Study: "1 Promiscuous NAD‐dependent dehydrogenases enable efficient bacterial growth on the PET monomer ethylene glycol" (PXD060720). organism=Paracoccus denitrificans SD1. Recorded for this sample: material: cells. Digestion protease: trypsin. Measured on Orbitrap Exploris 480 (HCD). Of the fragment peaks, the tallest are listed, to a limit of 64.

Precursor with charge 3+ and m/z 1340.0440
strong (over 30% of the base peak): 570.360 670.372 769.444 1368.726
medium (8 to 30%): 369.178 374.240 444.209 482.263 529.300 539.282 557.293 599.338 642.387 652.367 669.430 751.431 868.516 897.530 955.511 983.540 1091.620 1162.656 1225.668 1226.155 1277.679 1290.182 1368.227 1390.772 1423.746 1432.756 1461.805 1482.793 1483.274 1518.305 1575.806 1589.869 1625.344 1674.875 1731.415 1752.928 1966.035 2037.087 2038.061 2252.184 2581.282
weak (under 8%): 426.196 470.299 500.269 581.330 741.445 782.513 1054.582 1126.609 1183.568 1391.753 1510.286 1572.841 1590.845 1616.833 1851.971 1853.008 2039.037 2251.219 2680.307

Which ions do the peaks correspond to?
- y3+, 374.240
- y5+, 570.360
- y6+, 669.430
- y7+, 782.513
- y8+, 897.530
- y10+, 1091.620
- y11+, 1162.656
- y12+, 1277.679
- y13+, 1390.772
- y14+, 1461.805
- y15+, 1589.869
- y16+, 1752.928
- y18+, 1966.035
- y19+, 2037.087
- y21+, 2251.219
- y23++, 1225.668
- y24++, 1290.182
- y26++, 1368.227
- y28++, 1482.793
- y29++, 1518.305
- y30++, 1575.806
- y31++, 1625.344
- y32++, 1674.875
- y33++, 1731.415
- b5+, 444.209
- b6+, 557.293
- b7+, 670.372
- b8+, 769.444
- b9+, 868.516
- b10+, 983.540
- b11+, 1054.582
- y15-NH3+, 1572.841
- y27-NH3++, 1423.746
- y31-NH3++, 1616.833
- b5-H2O+, 426.196
- b6-H2O+, 539.282
- b7-H2O+, 652.367
- b8-H2O+, 751.431
- a6+, 529.300
- y26++ 13C, 1368.726

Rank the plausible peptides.
AVEGSLLVVDATQGVEAQTLANVYQAIDAGHDIVPVLNK
Reliability: 99%

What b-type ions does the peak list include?
b5, b6, b7, b8, b9, b10 and b11.